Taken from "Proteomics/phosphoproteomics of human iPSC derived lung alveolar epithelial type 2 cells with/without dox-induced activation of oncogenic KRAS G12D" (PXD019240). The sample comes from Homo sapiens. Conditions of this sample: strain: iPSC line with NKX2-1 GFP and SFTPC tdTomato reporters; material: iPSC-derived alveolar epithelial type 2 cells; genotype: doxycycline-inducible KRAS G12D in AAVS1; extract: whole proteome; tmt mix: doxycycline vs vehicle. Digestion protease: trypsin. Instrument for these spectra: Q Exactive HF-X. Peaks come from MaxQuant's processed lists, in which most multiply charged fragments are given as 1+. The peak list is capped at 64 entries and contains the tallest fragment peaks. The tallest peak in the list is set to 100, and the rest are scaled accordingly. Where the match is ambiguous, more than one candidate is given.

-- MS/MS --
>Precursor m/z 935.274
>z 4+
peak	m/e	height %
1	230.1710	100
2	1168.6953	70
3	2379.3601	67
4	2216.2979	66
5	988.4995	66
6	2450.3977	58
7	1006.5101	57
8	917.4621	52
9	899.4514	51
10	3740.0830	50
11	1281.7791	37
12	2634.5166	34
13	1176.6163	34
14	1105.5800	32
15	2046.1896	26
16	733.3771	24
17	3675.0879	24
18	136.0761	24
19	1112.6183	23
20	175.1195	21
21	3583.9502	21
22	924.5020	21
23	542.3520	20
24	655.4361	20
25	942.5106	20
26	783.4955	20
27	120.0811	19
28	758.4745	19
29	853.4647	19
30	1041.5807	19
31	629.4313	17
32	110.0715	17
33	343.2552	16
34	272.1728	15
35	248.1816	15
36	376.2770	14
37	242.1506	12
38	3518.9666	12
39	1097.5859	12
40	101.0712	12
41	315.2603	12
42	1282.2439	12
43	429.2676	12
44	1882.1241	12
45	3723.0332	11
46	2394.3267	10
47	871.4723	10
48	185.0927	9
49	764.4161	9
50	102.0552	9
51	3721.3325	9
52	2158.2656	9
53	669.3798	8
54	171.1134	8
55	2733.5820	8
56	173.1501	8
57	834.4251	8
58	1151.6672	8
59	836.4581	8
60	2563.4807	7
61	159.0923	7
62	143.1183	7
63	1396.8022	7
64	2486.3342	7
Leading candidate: (tmt)-LM(ox)NETTAVALAYGIYK(tmt)QDLPALEEK(tmt)PR
Certainty: 0.99
Modifications: a TMT 6/10/11-plex tag on the N-terminus, oxidation on M2, a TMT 6/10/11-plex tag on K16 and a TMT 6/10/11-plex tag on K25
Molecular formula: C160[13C]12H280N37[15N]3O49S
Calculated mass: 3737.0682 Da
Bonds covered: 15 of 26
Organism: Homo sapiens
Order not shown by the fragments: M2-E4, T6-A7, L10-G13, I14-Y15, K16-Q17, P20-E23
Annotation: 230.1710 is tag ion; 1168.6953 is y8; 988.4995 is b7-H2O; 1006.5101 is b7; 917.4621 is b6-H2O; 1281.7791 is y9; 1176.6163 is b9; 1105.5800 is b8; 733.3771 is b4; 136.0761 is imm. Y; 1112.6183 is b9-CH4SO; 175.1195 is y1; 942.5106 is b7-CH4SO; 758.4745 is y4; 1041.5807 is b8-CH4SO; 629.4313 is y3; 343.2552 is b1; 272.1728 is y2; 242.1506 is internal-AVA; 101.0712 is imm. Q; 315.2603 is a1; 1882.1241 is y12; 871.4723 is b6-CH4SO; 764.4161 is internal-YK(tmt)QD; 102.0552 is imm. E; 2158.2656 is y14; 669.3798 is b4-CH4SO; 834.4251 is b5; 1151.6672 is y8-NH3; 1396.8022 is y10